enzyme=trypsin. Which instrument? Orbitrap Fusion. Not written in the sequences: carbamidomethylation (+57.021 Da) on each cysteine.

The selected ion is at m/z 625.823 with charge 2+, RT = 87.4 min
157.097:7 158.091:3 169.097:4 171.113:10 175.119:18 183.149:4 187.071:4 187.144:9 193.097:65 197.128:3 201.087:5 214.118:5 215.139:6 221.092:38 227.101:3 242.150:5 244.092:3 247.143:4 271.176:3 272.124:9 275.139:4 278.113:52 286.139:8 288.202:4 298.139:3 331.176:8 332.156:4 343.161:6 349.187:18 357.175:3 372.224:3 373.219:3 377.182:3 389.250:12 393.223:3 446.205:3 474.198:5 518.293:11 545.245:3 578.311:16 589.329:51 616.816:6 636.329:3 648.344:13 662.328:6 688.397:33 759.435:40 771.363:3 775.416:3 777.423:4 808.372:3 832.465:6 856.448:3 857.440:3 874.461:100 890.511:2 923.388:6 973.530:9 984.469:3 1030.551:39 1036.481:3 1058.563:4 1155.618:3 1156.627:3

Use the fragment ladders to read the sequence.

The precursor is at m/z 625.823, its charge is 2+, and its neutral mass is 1249.631 Da.

The y series goes from the C-terminus, and its starting value is water plus a proton (19.018):
y1 175.119: +156.101 = R
y2 288.202: +113.083 = L/I
y3 389.250: +101.048 = T
y4 518.293: +129.043 = E
y5 589.329: +71.036 = A
y6 688.397: +99.068 = V
y7 759.435: +71.038 = A
y8 874.461: +115.026 = D
y9 973.530: +99.069 = V
y10 1030.551: +57.021 = G
The whole peptide (MH+) lies 220.09 above the last y ion, matching a gap, perhaps G + Y

Reading from the N-terminal end, the b series starts at a proton (1.007):
b2 221.092: +220.085 = a gap, perhaps G + Y
b3 278.113: +57.021 = G
b4 377.182: +99.069 = V

Result: (220.085 Da)GVDAVAETLR, incomplete where a mass is shown. Leu and Ile weigh the same, so both are written L.

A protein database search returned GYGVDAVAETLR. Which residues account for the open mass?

The gap of 220.085 is GY, calculated 220.085.
Its calculated mass is 1249.630 Da, and the precursor gives 1249.631.

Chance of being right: 0.99
Peaks accounted for: 874.461 [y8+], 193.097 [a2+], 278.113 [b3+], 589.329 [y5+], 759.435 [y7+], 1030.551 [y10+], 221.092 [b2+], 688.397 [y6+], 349.187 [a4+], 175.119 [y1+], 389.250 [y3+], 518.293 [y4+], 171.113 [int(AV)], 272.124 [int(GVD)], 187.144 [int(TL-CO)], 973.530 [y9+], 286.139 [int(VDA)], 157.097 [int(GV)], 215.139 [int(TL)], 616.816 [precursor-H2O++], 343.161 [int(GVDA)], 242.150 [int(AVA)], 474.198 [b5-H2O+], 201.087 [int(AE)], 187.071 [int(DA)], 288.202 [y2+], 158.091 [y1-NH3+], 372.224 [y3-NH3+], 197.128 [int(TL-H2O)], 856.448 [y8-H2O+], 857.440 [y8-NH3+], 271.176 [y2-NH3+], 377.182 [b4+], 357.175 [int(DAVA)]
Another precursor seems to contribute: VNFDGADPPEPVKDAFR [z=3] - 214.118 [b2+], 393.223 [y3+], 832.465 [y7+], 1058.563 [y9+], 1155.618 [y10+]